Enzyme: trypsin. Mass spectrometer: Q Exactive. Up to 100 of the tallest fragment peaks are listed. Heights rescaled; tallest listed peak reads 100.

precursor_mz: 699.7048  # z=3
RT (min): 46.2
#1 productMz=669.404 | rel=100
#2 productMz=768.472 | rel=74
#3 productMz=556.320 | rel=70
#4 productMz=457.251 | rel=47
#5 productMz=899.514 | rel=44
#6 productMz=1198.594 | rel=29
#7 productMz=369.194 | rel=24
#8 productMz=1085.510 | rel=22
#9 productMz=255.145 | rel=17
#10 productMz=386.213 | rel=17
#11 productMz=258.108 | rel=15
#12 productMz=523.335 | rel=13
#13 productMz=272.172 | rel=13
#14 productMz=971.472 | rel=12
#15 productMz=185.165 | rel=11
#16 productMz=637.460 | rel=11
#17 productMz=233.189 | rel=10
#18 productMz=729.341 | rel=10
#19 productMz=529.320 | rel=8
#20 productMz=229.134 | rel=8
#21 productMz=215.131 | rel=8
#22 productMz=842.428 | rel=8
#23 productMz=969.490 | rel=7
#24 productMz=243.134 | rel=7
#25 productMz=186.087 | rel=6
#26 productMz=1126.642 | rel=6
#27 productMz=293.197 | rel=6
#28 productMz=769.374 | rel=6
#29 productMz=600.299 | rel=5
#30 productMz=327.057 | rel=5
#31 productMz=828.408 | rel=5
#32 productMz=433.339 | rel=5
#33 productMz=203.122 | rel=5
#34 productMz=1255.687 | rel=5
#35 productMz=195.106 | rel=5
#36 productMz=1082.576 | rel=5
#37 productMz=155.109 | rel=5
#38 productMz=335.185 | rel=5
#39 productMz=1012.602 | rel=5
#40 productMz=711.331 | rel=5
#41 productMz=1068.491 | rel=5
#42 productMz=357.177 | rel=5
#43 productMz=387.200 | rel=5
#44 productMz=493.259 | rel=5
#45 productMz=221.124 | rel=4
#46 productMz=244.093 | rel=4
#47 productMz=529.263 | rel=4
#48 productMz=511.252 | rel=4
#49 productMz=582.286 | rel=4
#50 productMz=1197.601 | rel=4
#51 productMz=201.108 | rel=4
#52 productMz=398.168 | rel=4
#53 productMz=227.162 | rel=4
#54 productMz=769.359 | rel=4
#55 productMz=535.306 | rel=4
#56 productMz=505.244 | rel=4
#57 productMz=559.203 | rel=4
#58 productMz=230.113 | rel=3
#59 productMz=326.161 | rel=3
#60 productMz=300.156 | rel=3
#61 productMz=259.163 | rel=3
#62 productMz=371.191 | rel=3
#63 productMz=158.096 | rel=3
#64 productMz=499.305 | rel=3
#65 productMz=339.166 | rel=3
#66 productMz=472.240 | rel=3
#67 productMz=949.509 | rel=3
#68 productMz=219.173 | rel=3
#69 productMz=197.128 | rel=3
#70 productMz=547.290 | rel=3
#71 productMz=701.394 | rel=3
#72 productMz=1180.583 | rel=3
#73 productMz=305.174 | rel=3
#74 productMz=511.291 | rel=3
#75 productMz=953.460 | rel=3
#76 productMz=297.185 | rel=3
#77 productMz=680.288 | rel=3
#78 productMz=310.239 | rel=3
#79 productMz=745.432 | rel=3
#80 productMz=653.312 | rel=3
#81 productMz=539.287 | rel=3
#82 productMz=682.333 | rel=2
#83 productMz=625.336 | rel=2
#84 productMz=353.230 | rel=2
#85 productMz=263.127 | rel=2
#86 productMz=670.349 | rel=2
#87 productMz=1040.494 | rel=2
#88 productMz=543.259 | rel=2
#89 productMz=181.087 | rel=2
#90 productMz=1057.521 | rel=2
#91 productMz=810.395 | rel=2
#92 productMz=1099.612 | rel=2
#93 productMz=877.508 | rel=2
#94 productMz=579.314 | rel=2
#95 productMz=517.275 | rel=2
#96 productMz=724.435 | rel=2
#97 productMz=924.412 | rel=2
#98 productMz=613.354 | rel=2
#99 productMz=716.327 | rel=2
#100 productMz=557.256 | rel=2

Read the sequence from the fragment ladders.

Charge 3+ and m/z 699.7048 put the neutral mass of the precursor at 2096.093 Da.

y ladder as read from the C-terminus, with water plus a proton (19.018) as the base:
y2 272.172: +253.154 = a gap that could be P + R
y3 386.213: +114.041 = N
y4 457.251: +71.038 = A
y5 556.320: +99.069 = V
y6 669.404: +113.084 = L/I
y7 768.472: +99.068 = V
y8 899.514: +131.042 = M
y9 1012.602: +113.088 = L/I
y10 1126.642: +114.040 = N
y11 1255.687: +129.045 = E
Intact peptide (MH+) less the final y ion: 841.41 = an open gap

b series (read from the N-terminus; start 1.007, a proton):
b ion 258.108: +257.101 = a gap that could be A + W, or C(+57.02) + P, or E + Q
b ion 371.191: +113.083 = L/I
b ion 529.263: +158.072 = a gap that could be A + S, or G + T
b ion 600.299: +71.036 = A
b ion 729.341: +129.042 = E
b ion 842.428: +113.087 = L/I
b ion 971.472: +129.044 = E
b ion 1085.510: +114.038 = N
b ion 1198.594: +113.084 = L/I

These steps get as far as [257.101]L[158.072]AELENLMVLVAN[253.154], leaving the gaps open. L stands for leucine or isoleucine, which have the same mass.

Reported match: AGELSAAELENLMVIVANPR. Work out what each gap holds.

AGE accounts for the 257.101 gap (calc. 257.101).
SA accounts for the 158.072 gap (calc. 158.069).
PR accounts for the 253.154 gap (calc. 253.154).
Its calculated mass is 2096.094 Da, and the precursor gives 2096.093.

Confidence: 0.99
Assigned peaks: 669.404 y(6), 768.472 y(7), 556.320 y(5), 457.251 y(4), 899.514 y(8), 1198.594 b(12), 1085.510 b(11), 255.145 y(2)-NH3, 386.213 y(3), 258.108 b(3), 272.172 y(2), 971.472 b(10), 729.341 b(8), 842.428 b(9), 243.134 internal-EL, 186.087 internal-AN, 1126.642 y(10), 600.299 b(7), 1255.687 y(11), 1012.602 y(9), 711.331 b(8)-H2O, 1068.491 b(11)-NH3, 357.177 internal-LEN, 244.093 internal-EN, 529.263 b(6), 511.252 b(6)-H2O, 582.286 b(7)-H2O, 230.113 a(3), 300.156 internal-GEL, 371.191 b(4), 339.166 internal-LEN-H2O, 1180.583 b(12)-H2O, 953.460 b(10)-H2O, 1057.521 a(11)